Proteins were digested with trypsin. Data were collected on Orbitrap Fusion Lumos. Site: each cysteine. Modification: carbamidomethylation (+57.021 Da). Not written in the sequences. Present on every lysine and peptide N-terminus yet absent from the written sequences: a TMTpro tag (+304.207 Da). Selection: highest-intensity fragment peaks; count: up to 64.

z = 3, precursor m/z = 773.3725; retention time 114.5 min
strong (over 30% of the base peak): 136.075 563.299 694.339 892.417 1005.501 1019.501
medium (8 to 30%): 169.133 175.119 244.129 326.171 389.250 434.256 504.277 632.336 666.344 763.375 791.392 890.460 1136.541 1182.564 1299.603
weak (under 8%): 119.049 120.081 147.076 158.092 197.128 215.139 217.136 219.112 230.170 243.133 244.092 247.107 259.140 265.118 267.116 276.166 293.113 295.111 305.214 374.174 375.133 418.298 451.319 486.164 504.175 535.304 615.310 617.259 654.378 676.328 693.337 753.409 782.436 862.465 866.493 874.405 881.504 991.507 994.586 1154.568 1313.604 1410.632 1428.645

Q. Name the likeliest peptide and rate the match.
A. EEMPVEYMLEMQDITR
Reliability: secure

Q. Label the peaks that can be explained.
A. 136.08 [immonium Y]; 158.09 [y1-NH3]; 169.13 [internal PV-CO]; 175.12 [y1]; 197.13 [internal PV]; 215.14 [internal IT]; 243.13 [internal LE]; 244.09 [internal QD]; 244.13 [y4-NH3(2+)]; 259.14 [y2-NH3]; 265.12 [internal EY-CO]; 267.12 [internal YM-CO]; 276.17 [y2]; 293.11 [internal EY]; 295.11 [internal YM]; 305.21 [whole tag]; 326.17 [internal PVE]; 374.17 [internal MLE]; 375.13 [internal MQD]; 389.25 [y3]; 434.26 [b1]; 504.18 [internal EMQD]; 504.28 [y4]; 535.30 [a2]; 563.30 [b2]; 615.31 [y5-NH3]; 632.34 [y5]; 666.34 [a3]; 676.33 [b3-H2O]; 694.34 [b3]; 763.38 [y6]; 791.39 [b4]; 862.47 [a5]; 874.41 [y7-H2O]; 890.46 [b5]; 892.42 [y7]; 991.51 [a6]; 1005.50 [y8]; 1019.50 [b6]; 1136.54 [y9]; 1154.57 [a7]; 1182.56 [b7]; 1299.60 [y10]; 1313.60 [b8]; 1410.63 [y11-H2O]; 1428.65 [y11]

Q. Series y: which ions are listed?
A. y1, y2, y3, y4, y5, y6, y7, y8, y9, y10 and y11.